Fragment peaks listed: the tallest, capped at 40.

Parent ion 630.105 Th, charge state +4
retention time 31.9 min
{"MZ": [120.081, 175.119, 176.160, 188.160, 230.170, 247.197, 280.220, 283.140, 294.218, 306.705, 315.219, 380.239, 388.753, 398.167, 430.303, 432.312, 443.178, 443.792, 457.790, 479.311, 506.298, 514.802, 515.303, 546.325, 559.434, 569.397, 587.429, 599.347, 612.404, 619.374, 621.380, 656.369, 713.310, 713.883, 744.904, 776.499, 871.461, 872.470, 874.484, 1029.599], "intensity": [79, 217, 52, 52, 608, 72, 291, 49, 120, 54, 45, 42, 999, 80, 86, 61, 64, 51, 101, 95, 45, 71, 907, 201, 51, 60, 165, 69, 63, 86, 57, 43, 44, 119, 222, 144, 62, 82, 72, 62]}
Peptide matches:
* [+229.1629]-K[+229.1629]PTEDPANDTVDFPK[+229.1629]R (confidence 99%)
Mods: a TMT 6/10/11-plex tag on the N-terminus, a TMT 6/10/11-plex tag on K1 and a TMT 6/10/11-plex tag on K15
Molecular formula: C103[13C]12H184N25[15N]3O34
Cleavages seen: 9 of 15
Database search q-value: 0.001
Stretches of unproven order: P2-E4, P6-A7, T10-D12, P14-K15
Fragment assignments:
m/z 120.081: immonium F
m/z 175.119: y1
m/z 230.170: whole tag
m/z 283.140: int(PAN)
m/z 294.218: b1++
m/z 306.705: y3-NH3++
m/z 315.219: y3++
m/z 380.239: y4-NH3++
m/z 388.753: y4++
m/z 398.167: int(DPAN)
m/z 443.178: int(PTED)
m/z 457.790: b4++
m/z 506.298: b5-H2O++
m/z 515.303: b5++
m/z 546.325: y7++
m/z 559.434: a1
m/z 587.429: b1
m/z 599.347: b7++
m/z 612.404: y3-NH3
m/z 656.369: b8++
m/z 713.883: b9++
m/z 744.904: y11++
m/z 776.499: y4
m/z 871.461: b12++
m/z 1029.599: b5

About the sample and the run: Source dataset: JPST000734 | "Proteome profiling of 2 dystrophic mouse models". Origin (species): Mus musculus. The sample: strain: C57BL/6 background; material: tibialis anterior muscle; health: mixed: healthy and Duchenne muscular dystrophy models; time: 16 weeks of age; multiplexed genotypes: wild type, mdx, mdx52 (3 mice each); fraction: IEF fraction 66. Protease used: trypsin. Precursors were fragmented using HCD; instrument: Q Exactive.